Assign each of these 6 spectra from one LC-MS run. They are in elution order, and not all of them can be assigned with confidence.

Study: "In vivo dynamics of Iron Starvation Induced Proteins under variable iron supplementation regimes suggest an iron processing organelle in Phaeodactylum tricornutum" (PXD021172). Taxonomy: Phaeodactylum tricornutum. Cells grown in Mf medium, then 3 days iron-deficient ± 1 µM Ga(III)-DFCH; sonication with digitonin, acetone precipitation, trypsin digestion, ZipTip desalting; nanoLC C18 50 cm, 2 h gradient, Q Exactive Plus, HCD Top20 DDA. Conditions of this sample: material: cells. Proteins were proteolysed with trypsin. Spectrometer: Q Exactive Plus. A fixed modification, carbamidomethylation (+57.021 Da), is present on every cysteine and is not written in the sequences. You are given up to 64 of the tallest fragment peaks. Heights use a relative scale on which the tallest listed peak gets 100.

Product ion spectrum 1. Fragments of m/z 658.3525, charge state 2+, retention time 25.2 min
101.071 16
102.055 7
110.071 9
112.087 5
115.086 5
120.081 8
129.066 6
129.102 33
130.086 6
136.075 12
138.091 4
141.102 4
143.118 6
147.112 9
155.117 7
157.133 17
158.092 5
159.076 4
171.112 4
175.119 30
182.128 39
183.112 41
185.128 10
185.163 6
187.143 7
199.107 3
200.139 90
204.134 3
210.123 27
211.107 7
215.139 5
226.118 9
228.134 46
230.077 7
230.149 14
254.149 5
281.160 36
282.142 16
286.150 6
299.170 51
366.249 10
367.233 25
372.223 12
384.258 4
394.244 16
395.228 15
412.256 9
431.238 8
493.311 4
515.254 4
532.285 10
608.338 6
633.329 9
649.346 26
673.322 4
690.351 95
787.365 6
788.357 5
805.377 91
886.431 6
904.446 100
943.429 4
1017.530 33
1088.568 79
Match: QVAIVDGTTGAQR
Estimated confidence: 99%
Runners-up: none
Bond coverage: 9 of 12
Source protein: Coumaryl-coa ligase (CCL1, B7FT13)
Observed mass: 1314.690 Da
Order taken from the database: Q1-V2, G10-Q12
Ion assignments:
101.071 16 a1+
102.055 7 ?
110.071 9 ?
112.087 5 R-NH3 immonium
115.086 5 ?
120.081 8 ?
129.066 6 int. GA
129.102 33 ?
130.086 6 ?
136.075 12 ?
138.091 4 ?
141.102 4 ?
143.118 6 int. VA-CO
147.112 9 ?
155.117 7 ?
157.133 17 int. AI-CO
158.092 5 y1-NH3+
159.076 4 int. GT
171.112 4 int. VA
175.119 30 y1+
182.128 39 ?
183.112 41 ?
185.128 10 int. AI
185.163 6 ?
187.143 7 ?
199.107 3 ?
200.139 90 a2+
204.134 3 ?
210.123 27 b2-H2O+
211.107 7 b2-NH3+
215.139 5 ?
226.118 9 ?
228.134 46 b2+
230.077 7 ?
230.149 14 ?
254.149 5 ?
281.160 36 b3-H2O+
282.142 16 b3-NH3+
286.150 6 y2-NH3+
299.170 51 b3+
366.249 10 ?
367.233 25 ?
372.223 12 ?
384.258 4 a4+
394.244 16 b4-H2O+
395.228 15 b4-NH3+
412.256 9 b4+
431.238 8 y4+
493.311 4 b5-H2O+
515.254 4 y5-NH3+
532.285 10 y5+
608.338 6 b6-H2O+
633.329 9 y6+
649.346 26 prec-H2O++
673.322 4 y7-NH3+
690.351 95 y7+
787.365 6 y8-H2O+
788.357 5 y8-NH3+
805.377 91 y8+
886.431 6 y9-H2O+
904.446 100 y9+
943.429 4 ?
1017.530 33 y10+
1088.568 79 y11+

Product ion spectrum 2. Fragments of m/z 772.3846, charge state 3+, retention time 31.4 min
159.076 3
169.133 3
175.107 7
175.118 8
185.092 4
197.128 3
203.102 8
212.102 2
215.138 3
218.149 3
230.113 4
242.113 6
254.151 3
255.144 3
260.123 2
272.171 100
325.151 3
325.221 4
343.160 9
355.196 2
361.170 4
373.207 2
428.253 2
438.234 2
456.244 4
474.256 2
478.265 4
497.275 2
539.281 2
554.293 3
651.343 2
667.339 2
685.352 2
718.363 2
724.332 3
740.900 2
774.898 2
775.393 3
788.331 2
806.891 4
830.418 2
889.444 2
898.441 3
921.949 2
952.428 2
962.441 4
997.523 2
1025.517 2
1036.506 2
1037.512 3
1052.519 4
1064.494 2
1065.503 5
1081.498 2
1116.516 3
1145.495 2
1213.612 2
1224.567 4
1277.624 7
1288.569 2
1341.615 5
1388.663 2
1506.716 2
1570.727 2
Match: TTGTITQPVKGDGPPM[Oxidation]AM[Oxidation]IDPR
Estimated confidence: 99%
Runners-up: none
Bond coverage: 11 of 21
Source protein: NmrA-like domain-containing protein (PTTT1_LOCUS7629, A0A8J9S3J2)
Observed mass: 2314.132 Da
Order taken from the database: T6-Q7, P8-K10, G11-D12, G13-P14, P15-M16, A17-D20
Ion assignments:
159.076 3 int. TG
169.133 3 int. PV-CO
175.107 7 a2+
175.118 8 y1+
185.092 4 b2-H2O+
197.128 3 int. PV
203.102 8 b2+
212.102 2 int. TQ-H2O
215.138 3 int. TI
218.149 3 ?
230.113 4 int. TQ
242.113 6 b3-H2O+
254.151 3 ?
255.144 3 y2-NH3+
260.123 2 b3+
272.171 100 y2+
325.151 3 ?
325.221 4 int. PVK
343.160 9 b4-H2O+
355.196 2 ?
361.170 4 b4+
373.207 2 int. TGTI
428.253 2 ?
438.234 2 ?
456.244 4 b5-H2O+
474.256 2 b5+
478.265 4 ?
497.275 2 ?
539.281 2 ?
554.293 3 int. PVKGDG
651.343 2 ?
667.339 2 ?
685.352 2 b7-H2O+
718.363 2 y6+
724.332 3 ?
740.900 2 ?
774.898 2 y15-CH4SO++
775.393 3 y15-CH4SO++ M+1
788.331 2 ?
806.891 4 y15++
830.418 2 ?
889.444 2 ?
898.441 3 y8-CH4SO+
921.949 2 ?
952.428 2 ?
962.441 4 y8+
997.523 2 ?
1025.517 2 ?
1036.506 2 ?
1037.512 3 ?
1052.519 4 y10-CH4SO+
1064.494 2 ?
1065.503 5 ?
1081.498 2 ?
1116.516 3 y10+
1145.495 2 ?
1213.612 2 ?
1224.567 4 y12-CH4SO+
1277.624 7 ?
1288.569 2 y12+
1341.615 5 ?
1388.663 2 ?
1506.716 2 ?
1570.727 2 ?

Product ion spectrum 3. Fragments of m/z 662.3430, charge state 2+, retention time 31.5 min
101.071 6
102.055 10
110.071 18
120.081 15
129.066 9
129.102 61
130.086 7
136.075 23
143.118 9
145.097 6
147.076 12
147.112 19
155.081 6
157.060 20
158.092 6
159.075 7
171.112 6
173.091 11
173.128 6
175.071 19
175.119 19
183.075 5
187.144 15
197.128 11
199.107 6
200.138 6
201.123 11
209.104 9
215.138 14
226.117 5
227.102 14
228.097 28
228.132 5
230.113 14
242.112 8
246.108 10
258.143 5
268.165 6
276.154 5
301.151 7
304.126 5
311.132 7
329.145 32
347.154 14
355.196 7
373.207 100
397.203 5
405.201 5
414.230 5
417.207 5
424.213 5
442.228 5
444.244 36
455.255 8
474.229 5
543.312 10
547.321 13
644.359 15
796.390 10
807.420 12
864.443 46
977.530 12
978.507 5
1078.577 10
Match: KAYPEVFNMPK
Estimated confidence: 50%
Runners-up: none
Observed mass: 1322.671 Da
Ion assignments:
101.071 6 ?
102.055 10 E immonium
110.071 18 ?
120.081 15 F immonium
129.066 9 ?
129.102 61 y1-H2O+
130.086 7 y1-NH3+
136.075 23 Y immonium
143.118 9 ?
145.097 6 ?
147.076 12 ?
147.112 19 y1+
155.081 6 ?
157.060 20 ?
158.092 6 ?
159.075 7 ?
171.112 6 ?
173.091 11 ?
173.128 6 ?
175.071 19 ?
175.119 19 ?
183.075 5 ?
187.144 15 ?
197.128 11 ?
199.107 6 ?
200.138 6 b2+
201.123 11 ?
209.104 9 ?
215.138 14 ?
226.117 5 ?
227.102 14 ?
228.097 28 ?
228.132 5 ?
230.113 14 ?
242.112 8 ?
246.108 10 ?
258.143 5 ?
268.165 6 ?
276.154 5 ?
301.151 7 ?
304.126 5 ?
311.132 7 ?
329.145 32 ?
347.154 14 ?
355.196 7 ?
373.207 100 ?
397.203 5 ?
405.201 5 ?
414.230 5 ?
417.207 5 ?
424.213 5 ?
442.228 5 ?
444.244 36 ?
455.255 8 ?
474.229 5 ?
543.312 10 ?
547.321 13 ?
644.359 15 ?
796.390 10 ?
807.420 12 ?
864.443 46 y7+
977.530 12 ?
978.507 5 ?
1078.577 10 ?

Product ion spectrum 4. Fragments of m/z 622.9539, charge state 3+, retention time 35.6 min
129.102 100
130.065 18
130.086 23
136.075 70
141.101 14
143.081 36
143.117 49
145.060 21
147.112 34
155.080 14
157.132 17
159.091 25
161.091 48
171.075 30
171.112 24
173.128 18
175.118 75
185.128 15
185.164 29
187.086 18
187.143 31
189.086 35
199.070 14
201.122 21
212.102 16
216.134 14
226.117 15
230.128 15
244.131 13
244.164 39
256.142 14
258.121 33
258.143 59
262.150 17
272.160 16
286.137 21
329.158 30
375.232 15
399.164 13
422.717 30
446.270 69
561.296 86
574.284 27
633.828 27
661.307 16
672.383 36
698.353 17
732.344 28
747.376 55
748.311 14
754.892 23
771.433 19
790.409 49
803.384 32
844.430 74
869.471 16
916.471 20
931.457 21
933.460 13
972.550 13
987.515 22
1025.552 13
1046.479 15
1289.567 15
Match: STSSSKDQDSPWDAISR
Estimated confidence: 99%
Runners-up: none
Bond coverage: 11 of 16
Source protein: Uncharacterized protein (PHATR_46709, B5Y3J3)
Observed mass: 1865.840 Da
Order taken from the database: S1-T2, S3-K6, D7-Q8
Ion assignments:
129.102 100 ?
130.065 18 ?
130.086 23 ?
136.075 70 ?
141.101 14 ?
143.081 36 ?
143.117 49 ?
145.060 21 ?
147.112 34 ?
155.080 14 ?
157.132 17 ?
159.091 25 W immonium
161.091 48 a2+
171.075 30 b2-H2O+
171.112 24 ?
173.128 18 ?
175.118 75 y1+
185.128 15 ?
185.164 29 ?
187.086 18 ?
187.143 31 ?
189.086 35 b2+
199.070 14 ?
201.122 21 ?
212.102 16 ?
216.134 14 ?
226.117 15 ?
230.128 15 ?
244.131 13 ?
244.164 39 ?
256.142 14 ?
258.121 33 ?
258.143 59 ?
262.150 17 y2+
272.160 16 int. AIS
286.137 21 ?
329.158 30 ?
375.232 15 y3+
399.164 13 int. PWD
422.717 30 y7++
446.270 69 y4+
561.296 86 y5+
574.284 27 ?
633.828 27 ?
661.307 16 ?
672.383 36 ?
698.353 17 ?
732.344 28 ?
747.376 55 y6+
748.311 14 ?
754.892 23 ?
771.433 19 ?
790.409 49 ?
803.384 32 ?
844.430 74 y7+
869.471 16 ?
916.471 20 ?
931.457 21 y8+
933.460 13 ?
972.550 13 ?
987.515 22 ?
1025.552 13 ?
1046.479 15 y9+
1289.567 15 y11+
Probable co-eluting peptide: AWALAASPESNK (2+, m/z 622.82): y1+ 147.112, b2+ 258.121, b3+ 329.158, y5+ 574.284, y7+ 732.344, y8+ 803.384, y9+ 916.471

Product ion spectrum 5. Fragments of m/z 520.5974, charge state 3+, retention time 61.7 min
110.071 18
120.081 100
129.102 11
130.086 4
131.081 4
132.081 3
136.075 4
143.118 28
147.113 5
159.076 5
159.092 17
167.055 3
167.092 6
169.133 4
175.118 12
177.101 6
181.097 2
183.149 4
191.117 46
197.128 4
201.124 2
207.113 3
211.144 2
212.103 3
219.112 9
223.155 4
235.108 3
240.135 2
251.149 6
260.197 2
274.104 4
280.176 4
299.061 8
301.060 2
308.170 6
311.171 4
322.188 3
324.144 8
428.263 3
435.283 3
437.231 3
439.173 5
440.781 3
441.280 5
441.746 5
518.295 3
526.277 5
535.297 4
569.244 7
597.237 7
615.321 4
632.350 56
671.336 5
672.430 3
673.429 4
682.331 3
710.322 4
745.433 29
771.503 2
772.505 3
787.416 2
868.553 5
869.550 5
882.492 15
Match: AFSADWHLPNVFR
Estimated confidence: 99%
Runners-up: none
Bond coverage: 7 of 12
Source protein: SET domain-containing protein (PHATRDRAFT_bd1764, B7S4G9)
Observed mass: 1558.770 Da
Order taken from the database: A1-F2, S3-W6, N10-V11
Ion assignments:
110.071 18 H immonium
120.081 100 F immonium
129.102 11 ?
130.086 4 ?
131.081 4 int. SA-CO
132.081 3 ?
136.075 4 ?
143.118 28 ?
147.113 5 ?
159.076 5 int. SA
159.092 17 W immonium
167.055 3 ?
167.092 6 ?
169.133 4 ?
175.118 12 y1+
177.101 6 ?
181.097 2 ?
183.149 4 int. LP-CO
191.117 46 a2+
197.128 4 ?
201.124 2 ?
207.113 3 int. FS-CO
211.144 2 int. LP
212.103 3 int. PN
219.112 9 b2+
223.155 4 int. HL-CO
235.108 3 int. FS
240.135 2 ?
251.149 6 int. HL
260.197 2 ?
274.104 4 int. SAD
280.176 4 ?
299.061 8 ?
301.060 2 ?
308.170 6 ?
311.171 4 int. PNV
322.188 3 y2+
324.144 8 int. WH
428.263 3 ?
435.283 3 ?
437.231 3 int. WHL
439.173 5 int. DWH
440.781 3 ?
441.280 5 ?
441.746 5 y7++
518.295 3 ?
526.277 5 y8-NH3++
535.297 4 y4+
569.244 7 ?
597.237 7 ?
615.321 4 y5-NH3+
632.350 56 y5+
671.336 5 y11++
672.430 3 ?
673.429 4 ?
682.331 3 ?
710.322 4 ?
745.433 29 y6+
771.503 2 ?
772.505 3 ?
787.416 2 ?
868.553 5 ?
869.550 5 ?
882.492 15 y7+

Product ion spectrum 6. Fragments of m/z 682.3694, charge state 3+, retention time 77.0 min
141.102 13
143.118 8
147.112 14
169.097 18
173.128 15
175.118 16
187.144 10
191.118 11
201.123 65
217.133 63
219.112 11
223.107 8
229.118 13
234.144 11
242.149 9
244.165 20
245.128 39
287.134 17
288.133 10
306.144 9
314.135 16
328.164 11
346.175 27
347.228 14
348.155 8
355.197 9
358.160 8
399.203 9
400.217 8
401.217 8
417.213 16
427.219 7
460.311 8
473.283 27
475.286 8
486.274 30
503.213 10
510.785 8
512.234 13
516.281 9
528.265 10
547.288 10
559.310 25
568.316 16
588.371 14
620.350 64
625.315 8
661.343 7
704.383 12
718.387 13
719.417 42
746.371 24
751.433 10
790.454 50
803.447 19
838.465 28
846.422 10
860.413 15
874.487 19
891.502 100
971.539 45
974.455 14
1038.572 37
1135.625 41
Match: FASIQPTDLTPAVEDLLSK
Estimated confidence: 90%
Runners-up: none
Bond coverage: 12 of 18
Source protein: oligopeptidase A (PTTT1_LOCUS2344, A0A8J9RZ95)
Observed mass: 2044.086 Da
Order taken from the database: F1-A2, I4-Q5, P6-D8, L9-T10, E14-D15
Ion assignments:
141.102 13 ?
143.118 8 ?
147.112 14 y1+
169.097 18 ?
173.128 15 ?
175.118 16 ?
187.144 10 ?
191.118 11 a2+
201.123 65 ?
217.133 63 ?
219.112 11 b2+
223.107 8 ?
229.118 13 ?
234.144 11 y2+
242.149 9 ?
244.165 20 ?
245.128 39 ?
287.134 17 ?
288.133 10 b3-H2O+
306.144 9 b3+
314.135 16 ?
328.164 11 ?
346.175 27 ?
347.228 14 y3+
348.155 8 ?
355.197 9 ?
358.160 8 ?
399.203 9 ?
400.217 8 ?
401.217 8 b4-H2O+
417.213 16 ?
427.219 7 ?
460.311 8 y4+
473.283 27 ?
475.286 8 ?
486.274 30 y9++
503.213 10 ?
510.785 8 ?
512.234 13 ?
516.281 9 ?
528.265 10 ?
547.288 10 b5+
559.310 25 ?
568.316 16 ?
588.371 14 ?
620.350 64 ?
625.315 8 ?
661.343 7 ?
704.383 12 y6+
718.387 13 ?
719.417 42 ?
746.371 24 ?
751.433 10 ?
790.454 50 ?
803.447 19 y7+
838.465 28 ?
846.422 10 ?
860.413 15 b8+
874.487 19 y8+
891.502 100 ?
971.539 45 y9+
974.455 14 ?
1038.572 37 ?
1135.625 41 ?